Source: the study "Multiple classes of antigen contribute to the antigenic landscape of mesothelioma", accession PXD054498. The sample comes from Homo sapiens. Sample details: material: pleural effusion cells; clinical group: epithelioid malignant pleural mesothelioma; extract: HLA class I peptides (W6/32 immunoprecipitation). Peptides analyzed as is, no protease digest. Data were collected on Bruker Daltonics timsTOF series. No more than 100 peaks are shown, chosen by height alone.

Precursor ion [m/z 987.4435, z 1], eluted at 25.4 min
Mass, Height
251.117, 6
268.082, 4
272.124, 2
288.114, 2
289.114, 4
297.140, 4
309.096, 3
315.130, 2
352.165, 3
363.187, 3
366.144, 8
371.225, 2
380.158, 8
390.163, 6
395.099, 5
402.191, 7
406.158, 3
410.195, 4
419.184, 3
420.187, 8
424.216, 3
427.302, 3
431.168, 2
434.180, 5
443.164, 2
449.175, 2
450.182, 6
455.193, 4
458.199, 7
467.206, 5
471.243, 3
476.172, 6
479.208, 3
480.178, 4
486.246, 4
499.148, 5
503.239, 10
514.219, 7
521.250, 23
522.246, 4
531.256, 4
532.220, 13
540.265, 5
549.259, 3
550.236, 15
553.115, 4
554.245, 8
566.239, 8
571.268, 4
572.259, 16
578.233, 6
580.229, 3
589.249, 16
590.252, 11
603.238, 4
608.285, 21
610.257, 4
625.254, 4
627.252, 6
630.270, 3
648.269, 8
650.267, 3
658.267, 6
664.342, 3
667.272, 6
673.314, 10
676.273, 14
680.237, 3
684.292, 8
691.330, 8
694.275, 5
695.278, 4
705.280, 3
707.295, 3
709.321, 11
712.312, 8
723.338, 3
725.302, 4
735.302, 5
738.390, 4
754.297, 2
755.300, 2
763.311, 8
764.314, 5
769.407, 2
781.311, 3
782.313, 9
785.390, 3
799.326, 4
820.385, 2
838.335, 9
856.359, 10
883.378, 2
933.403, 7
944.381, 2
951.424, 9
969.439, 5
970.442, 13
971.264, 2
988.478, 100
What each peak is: 363.19 -> y4 | 521.25 -> y6 +TG | 608.29 -> y7 +S | 709.32 -> y8 +T | 380.16 -> b3 +MFT | 467.21 -> b4 +S | 625.25 -> b6 +TG | 712.31 -> b7 +S | 799.33 -> b8 +S | 856.36 -> b9 +G | 402.19 -> y5-H2O | 503.24 -> y6-H2O | 691.33 -> y8-H2O | 550.24 -> b5-H2O | 694.28 -> b7-H2O | 781.31 -> b8-H2O | 838.34 -> b9-H2O | 251.12 -> a2 | 352.17 -> a3 | 684.29 -> a7 | 969.44 -> p-H2O | 970.44 -> p-NH3 | 289.11 -> GSSG internal | 522.25 -> y6 M+1 | 695.28 -> b7-H2O M+1
Putative peptide: MFTSTGSSGL
ID confidence: high
Molecular formula: C41H66N10O16S
Calculated monoisotopic mass: 986.4379 Da
Bonds covered: 7 of 9
Source protein: Ubiquitin-associated domain-containing protein 2 (UBAC2, Q8NBM4)
Residues: 1-10
Neutral mass: 986.436 Da
Order not fixed by the main ion series: M1-F2, T5-G6